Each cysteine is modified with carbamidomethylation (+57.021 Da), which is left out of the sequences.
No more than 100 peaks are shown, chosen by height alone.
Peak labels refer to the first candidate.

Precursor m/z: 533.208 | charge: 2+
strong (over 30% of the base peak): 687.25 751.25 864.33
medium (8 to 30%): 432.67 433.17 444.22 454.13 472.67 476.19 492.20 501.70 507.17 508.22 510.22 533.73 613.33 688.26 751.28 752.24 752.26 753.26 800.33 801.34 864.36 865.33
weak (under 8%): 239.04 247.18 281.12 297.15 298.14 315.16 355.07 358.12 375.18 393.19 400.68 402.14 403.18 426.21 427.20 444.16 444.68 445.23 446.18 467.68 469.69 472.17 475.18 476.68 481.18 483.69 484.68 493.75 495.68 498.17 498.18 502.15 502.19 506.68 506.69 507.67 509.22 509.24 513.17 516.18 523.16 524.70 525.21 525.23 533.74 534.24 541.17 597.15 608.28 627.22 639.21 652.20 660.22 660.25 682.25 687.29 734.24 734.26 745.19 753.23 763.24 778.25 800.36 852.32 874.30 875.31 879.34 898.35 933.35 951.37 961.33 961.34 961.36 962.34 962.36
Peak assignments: 297.15 b3-H2O, 298.14 b3-NH3, 315.16 b3, 375.18 y3-H2O, 393.19 y3, 432.67 y6^2, 444.16 internal SLY[+79.9663], 444.22 y4-CH4SO, 467.68 y7-NH3^2, 476.19 y7^2, 508.22 y4, 524.70 prec-NH3^2, 541.17 b4-NH3, 687.25 y5-CH4SO, 688.26 y5-CH4SO isotope, 751.25 y5, 752.26 y5 isotope, 753.26 y5 2nd isotope, 864.33 y6, 865.33 y6 isotope, 933.35 y7-H2O, 951.37 y7
Assignment: NSLY[+79.9663]DM[+15.9949]AR
ID confidence: 0.99
Explained intensity: 47% | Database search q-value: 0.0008 | Measured neutral mass: 1064.401 Da | Order taken from the database: M6-R8

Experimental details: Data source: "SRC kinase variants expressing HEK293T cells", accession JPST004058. The sample comes from Homo sapiens. The sample: strain: HEK293T; material: cell lysate; extract: TiO2 phosphopeptide enrichment. Enzyme: trypsin.